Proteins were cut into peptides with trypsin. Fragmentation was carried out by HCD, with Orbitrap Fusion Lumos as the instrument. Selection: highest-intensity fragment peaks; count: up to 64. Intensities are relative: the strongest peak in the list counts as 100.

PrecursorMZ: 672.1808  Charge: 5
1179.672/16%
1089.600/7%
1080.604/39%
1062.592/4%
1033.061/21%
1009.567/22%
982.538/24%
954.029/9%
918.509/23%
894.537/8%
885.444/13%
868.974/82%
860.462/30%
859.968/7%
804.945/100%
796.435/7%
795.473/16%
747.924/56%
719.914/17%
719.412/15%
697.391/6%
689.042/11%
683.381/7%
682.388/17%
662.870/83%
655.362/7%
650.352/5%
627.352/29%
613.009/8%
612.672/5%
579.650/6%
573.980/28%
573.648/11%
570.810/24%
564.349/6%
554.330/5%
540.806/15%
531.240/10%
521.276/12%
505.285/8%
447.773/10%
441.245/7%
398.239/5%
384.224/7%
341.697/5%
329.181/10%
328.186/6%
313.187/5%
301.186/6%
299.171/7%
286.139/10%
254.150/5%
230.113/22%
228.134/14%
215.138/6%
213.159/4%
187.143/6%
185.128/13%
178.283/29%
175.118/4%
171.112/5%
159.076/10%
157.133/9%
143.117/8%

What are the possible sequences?
LAAGAGLQLVDAVLTGAVQNGLALVRPPGHHGQR (confident, 99%)

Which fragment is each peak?
143.117 internal GL-CO, 157.133 a(2), 159.076 internal TG, 171.112 internal GL, 175.118 y(1), 185.128 b(2), 187.143 internal LT-CO, 213.159 internal LV, 215.138 internal LT, 228.134 internal VQ, 230.113 internal TGA, 286.139 internal VDA, 299.171 internal GLQ, 313.187 b(4), 328.186 internal LVD, 329.181 internal TGAV, 384.224 b(5), 441.245 b(6), 521.276 y(9)++, 554.330 b(7), 570.810 y(10)++, 579.650 y(16)+++, 612.672 y(17)+++, 613.009 y(17)+++ iso1, 627.352 y(11)++, 655.362 y(19)+++, 662.870 y(12)++, 682.388 b(8), 689.042 y(20)+++, 719.412 y(13)++, 719.914 y(13)++ iso1, 747.924 y(14)++, 795.473 b(9), 796.435 y(15)-NH3++, 804.945 y(15)++, 860.462 y(16)-NH3++, 868.974 y(16)++, 885.444 y(8), 894.537 b(10), 918.509 y(17)++, 954.029 y(18)++, 982.538 y(19)++, 1009.567 b(11), 1033.061 y(20)++, 1062.592 b(12)-H2O, 1080.604 b(12), 1089.600 y(21)++, 1179.672 b(13)

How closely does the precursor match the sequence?
The error is +2.6 ppm, given a calculated m/z of 672.1791.

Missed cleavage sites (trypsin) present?
It has none.